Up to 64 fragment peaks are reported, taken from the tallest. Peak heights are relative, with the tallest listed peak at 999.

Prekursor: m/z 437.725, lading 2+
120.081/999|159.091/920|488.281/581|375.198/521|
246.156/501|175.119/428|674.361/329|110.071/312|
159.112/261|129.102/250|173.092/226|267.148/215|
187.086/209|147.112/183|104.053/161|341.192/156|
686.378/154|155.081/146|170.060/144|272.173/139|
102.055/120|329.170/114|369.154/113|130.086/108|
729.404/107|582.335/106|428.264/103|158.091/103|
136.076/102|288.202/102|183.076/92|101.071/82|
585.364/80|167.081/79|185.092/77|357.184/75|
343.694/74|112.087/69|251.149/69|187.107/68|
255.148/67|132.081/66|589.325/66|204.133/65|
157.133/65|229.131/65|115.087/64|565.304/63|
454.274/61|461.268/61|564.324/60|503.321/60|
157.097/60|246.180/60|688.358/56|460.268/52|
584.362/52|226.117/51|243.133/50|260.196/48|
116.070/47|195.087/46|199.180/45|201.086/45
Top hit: EAWLEAR
Confidence in the match: confident
Other contenders: -
Modifications: none | Molecular formula: C39H59N11O12 | Calculated monoisotopic mass: 873.4345 Da | Protein match: Fl(2)d-associated complex component (Flacc, Q9VWN4) | Location: 463-469
Fragment assignments:
  102.055 a1
  112.087 immonium R-NH3
  158.091 y1-NH3
  159.091 immonium W
  173.092 a2
  175.119 y1
  183.076 b2-H2O
  201.086 b2
  229.131 y2-NH3
  243.133 internal-LE
  246.156 y2
  329.170 y5-NH3++
  357.184 y3-H2O
  369.154 b3-H2O
  375.198 y3
  488.281 y4
  674.361 y5

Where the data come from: The sample analysed here came from Drosophila melanogaster. The peptides come from proteins digested with trypsin. Recorded with HCD fragmentation (instrument: Q Exactive).